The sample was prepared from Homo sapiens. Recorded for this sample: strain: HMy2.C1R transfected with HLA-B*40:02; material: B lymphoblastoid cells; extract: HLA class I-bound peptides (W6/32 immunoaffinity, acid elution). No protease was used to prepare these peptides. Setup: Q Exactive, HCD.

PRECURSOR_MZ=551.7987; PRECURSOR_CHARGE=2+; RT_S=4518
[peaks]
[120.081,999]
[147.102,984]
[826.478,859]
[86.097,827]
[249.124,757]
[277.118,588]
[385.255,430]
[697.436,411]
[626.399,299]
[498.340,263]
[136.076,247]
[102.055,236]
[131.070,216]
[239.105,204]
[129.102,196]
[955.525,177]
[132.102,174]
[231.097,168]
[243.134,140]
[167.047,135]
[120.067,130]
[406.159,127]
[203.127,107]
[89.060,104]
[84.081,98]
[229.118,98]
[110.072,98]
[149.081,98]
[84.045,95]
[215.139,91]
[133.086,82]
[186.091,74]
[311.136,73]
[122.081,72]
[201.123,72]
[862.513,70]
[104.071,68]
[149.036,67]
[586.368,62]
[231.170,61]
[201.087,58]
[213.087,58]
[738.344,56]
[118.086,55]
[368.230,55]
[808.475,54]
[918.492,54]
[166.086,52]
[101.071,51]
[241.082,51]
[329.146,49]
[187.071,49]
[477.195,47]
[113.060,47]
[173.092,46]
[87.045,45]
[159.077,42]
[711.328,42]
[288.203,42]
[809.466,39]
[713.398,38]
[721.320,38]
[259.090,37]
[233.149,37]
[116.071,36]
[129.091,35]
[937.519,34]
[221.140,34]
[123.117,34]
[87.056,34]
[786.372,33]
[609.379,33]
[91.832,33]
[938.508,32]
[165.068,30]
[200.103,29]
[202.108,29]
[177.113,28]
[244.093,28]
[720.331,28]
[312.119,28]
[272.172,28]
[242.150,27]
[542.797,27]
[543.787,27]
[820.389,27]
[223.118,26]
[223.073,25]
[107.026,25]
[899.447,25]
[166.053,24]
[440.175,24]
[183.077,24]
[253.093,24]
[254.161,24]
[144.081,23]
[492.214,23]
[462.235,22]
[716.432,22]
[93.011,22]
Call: FEEAQLPRL
Est. probability: 0.99
Modified residues: none
Elemental formula: C50H79N13O15
Precursor mass error: +0.9 ppm
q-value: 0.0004
Order taken from the database: none
Peaks accounted for: 120.081 (F immonium), 826.478 (y7), 86.097 (L/I immonium), 249.124 (a2), 277.118 (b2), 385.255 (y3), 697.436 (y6), 626.399 (y5), 498.340 (y4), 102.055 (E immonium), 955.525 (y8), 132.102 (y1), 406.159 (b3), 84.045 (E-H2O immonium), 311.136 (internal EAQ-H2O), 201.087 (internal EA), 368.230 (y3-NH3), 808.475 (y7-H2O), 101.071 (Q immonium), 329.146 (internal EAQ), 477.195 (b4), 173.092 (internal EA-CO), 288.203 (y2), 937.519 (y8-H2O), 200.103 (internal AQ), 242.150 (internal QL), 542.797 (p-H2O²⁺), 183.077 (internal EA-H2O), 254.161 (internal PR)